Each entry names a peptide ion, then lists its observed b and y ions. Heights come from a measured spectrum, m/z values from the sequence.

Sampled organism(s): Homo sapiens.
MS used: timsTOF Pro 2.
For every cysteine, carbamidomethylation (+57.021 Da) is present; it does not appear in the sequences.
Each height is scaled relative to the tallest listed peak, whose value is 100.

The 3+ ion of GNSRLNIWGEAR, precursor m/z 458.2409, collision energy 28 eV
[
246.1561	8 y2
375.1987	33 y3
415.2048	95 b4
432.2201	91 y4
528.2889	24 b5
601.3254	8 y10++
618.2994	31 y5
642.3318	100 b6
755.4158	25 b7
]

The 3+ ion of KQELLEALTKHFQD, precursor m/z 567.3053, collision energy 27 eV
[
371.2107	64 b6++
386.2034	79 b3
388.1903	46 y6++
409.1718	31 y3
444.7323	100 y7++
463.2713	33 b8++
480.2509	71 y8++
499.2875	60 b4
513.7951	29 b9++
546.2307	28 y4
601.3142	51 y10++
612.3715	62 b5
646.3721	31 b11++
657.8563	82 y11++
674.3256	14 y5
719.9062	53 b12++
741.4141	31 b6
775.3734	56 y6
812.4512	31 b7
888.4574	32 y7
925.5353	62 b8
959.4945	54 y8
1088.5371	31 y9
1201.6212	14 y10
]

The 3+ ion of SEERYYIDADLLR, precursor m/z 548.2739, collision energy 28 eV
[
401.2871	80 y3
414.6798	26 b6++
489.7664	79 y8++
502.2256	68 b4
516.3140	72 y4
587.3511	62 y5
649.3486	37 y10++
665.2889	35 b5
702.3781	79 y6
713.8699	45 y11++
778.3912	40 y12++
815.4622	26 y7
828.3522	100 b6
941.4363	11 b7
978.5255	43 y8
1056.4633	14 b8
1242.5273	53 b10
]

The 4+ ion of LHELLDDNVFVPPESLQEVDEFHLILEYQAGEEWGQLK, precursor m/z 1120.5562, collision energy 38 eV
[
388.2554	38 y3
475.7325	41 b8++
493.2769	52 b4
525.2667	100 b9++
598.8010	65 b10++
631.3562	19 y5
648.3351	72 b11++
946.4629	14 y8
1017.5000	22 y9
1031.0256	69 y17++
1088.0520	22 b19++
1095.5470	37 y18++
1145.5586	9 y10
1145.5656	61 b20++
1196.5946	11 b10
1295.6631	23 b11
1521.7766	10 b26++
1544.2510	9 y26++
1592.7773	9 y27++
1642.3115	24 y28++
]

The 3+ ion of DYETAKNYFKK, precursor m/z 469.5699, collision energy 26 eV
[
275.2078	80 y2
350.1949	71 y5++
414.2423	42 y6++
422.2762	89 y3
449.7609	100 y7++
500.2847	36 y8++
564.8060	15 y9++
580.2249	80 b5
585.3395	62 y4
646.3377	82 y10++
699.3824	92 y5
827.4774	89 y6
898.5145	15 y7
]

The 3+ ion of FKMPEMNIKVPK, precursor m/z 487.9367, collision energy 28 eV
[
244.1656	77 y2
276.1707	60 b2
343.2340	55 y3
407.2112	25 b3
415.2519	77 y7++
504.2639	56 b4
528.2995	100 y9++
584.4130	71 y5
593.8198	25 y10++
633.3065	57 b5
698.4559	51 y6
829.4964	13 y7
958.5390	12 y8
1055.5918	13 y9
]

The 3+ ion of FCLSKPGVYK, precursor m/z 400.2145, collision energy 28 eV
[
308.1064	36 b2
310.1761	39 y2
409.2445	8 y3
466.2660	23 y4
563.3188	100 y5
691.4138	15 y6
778.4457	7 y7
]

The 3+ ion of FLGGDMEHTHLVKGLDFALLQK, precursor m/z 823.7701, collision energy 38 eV
[
261.1598	88 b2
275.1714	93 y2
388.2554	31 y3
490.2296	76 b5
501.3395	76 y4
563.2427	75 b10++
566.8399	15 y10++
616.3741	43 y11++
619.7848	79 b11++
669.3190	88 b12++
719.4451	37 y6
750.3127	15 b7
761.8772	15 b14++
818.4193	66 b15++
834.4720	38 y7
887.3716	35 b8
925.0201	15 y16++
947.5560	21 y8
990.5404	69 y17++
1004.5775	44 y9
1076.5646	47 y19++
1098.0696	66 b20++
1105.0753	100 y20++
1132.6725	38 y10
1162.0988	62 b21++
1231.7408	21 y11
1238.5623	18 b11
1344.8250	15 y12
]

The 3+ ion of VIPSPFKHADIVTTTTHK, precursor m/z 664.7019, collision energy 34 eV
[
213.1598	31 b2
284.1717	31 y2
344.6848	58 y6++
385.2194	49 y3
486.2671	39 y4
546.7955	47 b10++
587.3148	42 y5
603.3375	35 b11++
612.3226	33 y11++
641.3657	53 b6
676.3701	12 y12++
688.3624	29 y6
749.9042	100 y13++
787.4308	58 y7
798.4307	93 y14++
841.9467	75 y15++
890.4730	60 y16++
900.5149	39 y8
923.4965	38 b17++
1015.5419	48 y9
1086.5790	27 y10
1092.5836	26 b10
1223.6379	60 y11
1351.7328	12 y12
]

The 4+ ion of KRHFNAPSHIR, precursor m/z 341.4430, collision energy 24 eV
[
211.6348	71 b3++
256.6506	100 y4++
288.2030	18 y2
305.1770	87 y5++
342.1904	74 b5++
422.2623	32 b3
425.2619	60 y3
512.2939	48 y4
569.3307	32 b4
609.3467	58 y5
683.3736	39 b5
]